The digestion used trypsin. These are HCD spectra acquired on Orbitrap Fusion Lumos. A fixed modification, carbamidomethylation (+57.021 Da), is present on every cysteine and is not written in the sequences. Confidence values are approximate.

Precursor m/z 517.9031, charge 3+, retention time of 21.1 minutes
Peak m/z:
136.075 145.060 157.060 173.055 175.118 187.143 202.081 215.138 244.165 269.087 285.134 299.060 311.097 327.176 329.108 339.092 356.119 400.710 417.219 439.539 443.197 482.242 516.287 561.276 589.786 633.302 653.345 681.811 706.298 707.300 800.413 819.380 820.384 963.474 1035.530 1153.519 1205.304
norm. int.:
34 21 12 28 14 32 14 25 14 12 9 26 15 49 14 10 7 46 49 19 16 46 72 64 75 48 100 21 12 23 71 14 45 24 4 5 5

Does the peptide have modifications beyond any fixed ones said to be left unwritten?
The answer is no.

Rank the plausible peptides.
GDNSGSAYFHVNQR
Assignment confidence: secure

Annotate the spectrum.
136.08 is imm Y, 145.06 is a2, 173.06 is b2, 175.12 is y1, 202.08 is internal NS, 269.09 is b3-H2O, 285.13 is internal FH, 327.18 is y5++, 356.12 is b4-H2O, 400.71 is y6++, 417.22 is y3, 482.24 is y7++, 516.29 is y4, 561.28 is y9++, 589.79 is y10++, 633.30 is y11++, 653.35 is y5, 681.81 is y12-NH3++, 800.41 is y6, 963.47 is y7